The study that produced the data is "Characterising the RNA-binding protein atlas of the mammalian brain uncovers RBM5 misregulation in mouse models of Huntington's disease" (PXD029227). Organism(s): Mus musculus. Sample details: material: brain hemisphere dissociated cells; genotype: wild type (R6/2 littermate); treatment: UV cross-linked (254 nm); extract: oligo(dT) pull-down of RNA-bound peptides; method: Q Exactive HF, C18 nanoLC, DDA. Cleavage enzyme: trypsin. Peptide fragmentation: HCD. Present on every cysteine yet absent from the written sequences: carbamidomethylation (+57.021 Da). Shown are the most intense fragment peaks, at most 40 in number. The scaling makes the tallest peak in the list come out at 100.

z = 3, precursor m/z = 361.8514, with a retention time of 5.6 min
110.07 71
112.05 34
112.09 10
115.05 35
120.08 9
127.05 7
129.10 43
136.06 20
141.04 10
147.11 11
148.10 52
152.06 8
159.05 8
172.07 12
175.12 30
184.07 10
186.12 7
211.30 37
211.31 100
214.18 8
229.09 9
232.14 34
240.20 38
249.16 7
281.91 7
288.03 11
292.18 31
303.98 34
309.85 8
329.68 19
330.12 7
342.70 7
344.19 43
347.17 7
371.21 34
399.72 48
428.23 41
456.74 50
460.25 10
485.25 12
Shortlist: {"GGGGGGGGGAPR[Methyl]GR": "moderate"}
Precursor neutral mass: 1082.532 Da
Assigned peaks: 112.09 immonium R-NH3 | 115.05 b2 | 172.07 b3 | 175.12 y1 | 229.09 b4 | 232.14 y2 | 342.70 y7^2 | 371.21 y8^2 | 399.72 y9^2 | 428.23 y10^2 | 456.74 y11^2 | 485.25 y12^2